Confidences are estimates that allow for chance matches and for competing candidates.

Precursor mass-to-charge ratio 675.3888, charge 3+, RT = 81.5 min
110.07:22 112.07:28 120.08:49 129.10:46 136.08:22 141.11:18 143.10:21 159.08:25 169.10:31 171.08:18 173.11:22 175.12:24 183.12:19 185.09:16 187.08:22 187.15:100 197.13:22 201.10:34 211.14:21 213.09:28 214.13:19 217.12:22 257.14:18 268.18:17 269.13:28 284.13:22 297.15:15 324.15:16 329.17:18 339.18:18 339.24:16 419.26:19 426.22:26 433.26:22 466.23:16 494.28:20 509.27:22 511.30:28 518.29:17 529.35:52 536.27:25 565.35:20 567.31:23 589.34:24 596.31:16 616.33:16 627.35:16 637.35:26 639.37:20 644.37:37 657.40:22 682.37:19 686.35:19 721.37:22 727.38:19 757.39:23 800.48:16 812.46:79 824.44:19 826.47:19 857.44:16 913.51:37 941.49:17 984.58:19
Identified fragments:
- 120.08: imm F
- 175.12: y1
- 529.35: y5
- 627.35: y6-NH3
- 639.37: b6-H2O
- 644.37: y6
- 657.40: b6
- 812.46: y8
- 913.51: y9
Peptide: LPVVTFVAGGVATPADAALVR (confidence 0.90)
Modifications: none
Formula: C93H154N24O26
Calculated monoisotopic mass: 2023.1466 Da
Share of listed intensity explained: 21%
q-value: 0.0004
Protein: Pyridoxal 5'-phosphate synthase subunit PdxS (pdxS, P82134)
Stretches of unproven order: L1-F6, V7-A12, P14-A15, A17-V20

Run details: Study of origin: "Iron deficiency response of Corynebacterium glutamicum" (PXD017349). Biological source: Corynebacterium glutamicum ATCC 13032. Sample details: strain: ATCC 13032; genotype: wild type; material: cells; medium: glucose minimal medium; time: late exponential phase; treatment: regular iron; dose: 36 µM iron. enzyme=trypsin. Data were collected on TripleTOF 6600.